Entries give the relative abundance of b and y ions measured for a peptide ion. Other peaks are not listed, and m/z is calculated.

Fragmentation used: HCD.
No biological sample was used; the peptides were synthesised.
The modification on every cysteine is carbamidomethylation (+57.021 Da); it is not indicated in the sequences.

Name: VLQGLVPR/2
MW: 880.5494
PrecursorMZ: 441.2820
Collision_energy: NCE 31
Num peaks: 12
175.119 4 y1
213.160 20 b2
272.172 37 y2
335.206 5 y6^2+
341.218 4 b3
371.240 13 y3
391.748 2 y7^2+
398.240 3 b4
484.324 10 y4
541.346 90 y5
669.404 100 y6
782.488 11 y7

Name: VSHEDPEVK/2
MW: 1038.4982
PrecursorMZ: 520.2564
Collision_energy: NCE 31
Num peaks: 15
147.113 38 y1
187.108 7 b2
246.181 56 y2
324.167 15 b3
427.206 100 y7^2+
453.209 10 b4
470.722 86 y8^2+
472.277 100 y4
568.236 69 b5
587.304 8 y5
716.346 29 y6
794.332 38 b7
853.405 17 y7
893.400 12 b8
940.437 8 y8

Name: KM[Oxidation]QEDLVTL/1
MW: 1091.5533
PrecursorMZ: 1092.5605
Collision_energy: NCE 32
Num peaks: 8
276.138 14 b2
404.196 10 b3
533.239 23 b4
648.266 55 b5
761.350 64 b6
817.430 6 y7
860.418 100 b7
961.466 28 b8

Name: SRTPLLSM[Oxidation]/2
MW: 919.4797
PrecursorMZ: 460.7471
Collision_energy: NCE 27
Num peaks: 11
166.053 59 y1
244.140 3 b2
253.085 81 y2
345.188 5 b3
366.169 8 y3
378.224 1 b7^2+
555.325 36 b5
576.306 2 y5
668.409 100 b6
677.354 2 y6
755.441 38 b7

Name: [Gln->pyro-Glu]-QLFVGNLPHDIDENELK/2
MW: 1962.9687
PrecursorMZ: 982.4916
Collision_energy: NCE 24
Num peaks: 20
147.113 14 y1
260.197 17 y2
372.192 11 b3
471.260 22 b4
528.282 11 b5
605.291 11 y10^2+
632.325 16 y5
642.325 24 b6
661.833 9 y11^2+
747.352 42 y6
755.409 52 b7
796.899 17 y14^2+
989.520 6 b9
1112.522 7 y9
1209.575 100 y10
1217.631 8 b11
1322.659 11 y11
1332.658 12 b12
1493.723 9 y13
1704.786 9 b15

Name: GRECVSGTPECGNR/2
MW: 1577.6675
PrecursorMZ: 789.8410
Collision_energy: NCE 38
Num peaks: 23
175.119 57 y1
214.130 24 b2
289.162 3 y2
343.172 22 b3
346.183 15 y3
503.203 6 b4
506.214 64 y4
602.271 12 b5
617.253 3 b11^2+
635.257 4 y5
689.304 12 b6
732.309 76 y6
746.325 15 b7
833.357 19 y7
847.373 60 b8
890.378 41 y8
977.411 100 y9
1073.468 40 b10
1076.479 29 y10
1233.499 4 b11
1236.510 28 y11
1365.552 21 y12
1404.563 6 b13

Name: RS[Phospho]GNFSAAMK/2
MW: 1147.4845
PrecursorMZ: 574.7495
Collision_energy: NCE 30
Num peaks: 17
147.113 74 y1
278.153 72 y2
324.107 19 b2
349.190 27 y3
365.139 7 b6^2+
400.658 14 b7^2+
420.228 14 y4
436.177 9 b8^2+
495.171 8 b4
507.260 7 y5
642.240 7 b5
654.328 9 y6
729.272 6 b6
800.309 31 b7
825.392 17 y8
871.346 100 b8
1002.386 49 b9

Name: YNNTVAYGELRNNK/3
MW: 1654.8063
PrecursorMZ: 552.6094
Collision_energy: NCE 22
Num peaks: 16
278.114 30 b2
322.696 2 y5^2+
392.156 5 b3
415.728 3 y7^2+
493.204 5 b4
497.259 7 y8^2+
532.778 41 y9^2+
582.312 41 y10^2+
592.273 2 b5
632.836 31 y11^2+
641.315 13 b11^2+
689.857 100 y12^2+
746.879 40 y13^2+
830.448 2 y7
993.511 1 y8
1064.548 2 y9

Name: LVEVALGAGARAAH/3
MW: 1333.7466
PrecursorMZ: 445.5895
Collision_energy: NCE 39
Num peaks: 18
156.077 48 y1
213.160 36 b2
227.114 8 y2
291.659 3 y6^2+
298.151 6 y3
327.178 8 y7^2+
342.202 8 b3
355.688 19 y8^2+
412.230 14 y9^2+
447.749 5 y10^2+
454.252 4 y4
525.289 4 y5
582.311 29 y6
653.348 19 y7
710.369 100 y8
823.453 25 y9
894.490 23 y10
993.559 2 y11

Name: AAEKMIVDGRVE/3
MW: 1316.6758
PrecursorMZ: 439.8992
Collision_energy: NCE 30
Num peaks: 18
143.081 11 b2
148.060 5 y1
247.129 2 y2
272.124 2 b3
288.143 2 y5^2+
337.677 1 y6^2+
400.219 10 b4
403.230 1 y3
460.251 40 y4
523.787 7 y9^2+
531.260 24 b5
575.278 100 y5
588.308 4 y10^2+
623.827 5 y11^2+
644.344 29 b6
674.347 32 y6
787.431 15 y7
918.471 13 y8